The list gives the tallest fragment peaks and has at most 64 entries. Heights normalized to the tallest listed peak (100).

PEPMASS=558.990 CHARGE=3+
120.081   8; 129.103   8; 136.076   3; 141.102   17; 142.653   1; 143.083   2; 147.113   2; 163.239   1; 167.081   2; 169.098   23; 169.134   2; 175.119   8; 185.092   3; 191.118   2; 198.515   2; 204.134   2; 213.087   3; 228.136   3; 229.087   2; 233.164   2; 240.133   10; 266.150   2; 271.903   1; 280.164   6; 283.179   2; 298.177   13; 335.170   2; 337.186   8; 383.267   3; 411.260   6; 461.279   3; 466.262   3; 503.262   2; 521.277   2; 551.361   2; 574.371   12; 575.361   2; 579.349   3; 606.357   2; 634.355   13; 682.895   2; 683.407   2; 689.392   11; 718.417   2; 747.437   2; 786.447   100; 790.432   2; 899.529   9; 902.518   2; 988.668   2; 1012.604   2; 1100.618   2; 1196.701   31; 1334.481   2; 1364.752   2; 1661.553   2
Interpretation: AAPAPAPSLLPDLTGKR (confident)
Backbone bonds with an ion: 11 of 16 | Observed mass: 1673.948 Da | Stretches of unproven order: P5-A6, P7-S8, T14-K16
Matched peaks: 141.102 int AP-28; 143.083 b(2); 167.081 int PS-18; 169.098 int AP; 175.119 y(1); 185.092 int PS; 213.087 int PD; 240.133 b(3); 266.150 int PAP; 280.164 int PSL-18; 298.177 int PSL; 337.186 int APAP; 411.260 int PSLL; 461.279 y(4); 466.262 int PAPSL; 574.371 y(5); 579.349 int PAPSLL; 682.895 y(13)^2+; 689.392 y(6); 718.417 y(14)^2+; 786.447 y(7); 899.529 y(8); 1012.604 y(9); 1196.701 y(11)

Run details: The sample comes from Verticillium dahliae JR2. Recorded for this sample: strain: JR2; material: mycelium; medium: potato dextrose medium; time: 72 h growth; extract: GFP-Trap affinity pull-down. Digestion enzyme: trypsin. Acquisition instrument: Q Exactive HF. Charge deconvolution was applied to those fragments whose charge was readable.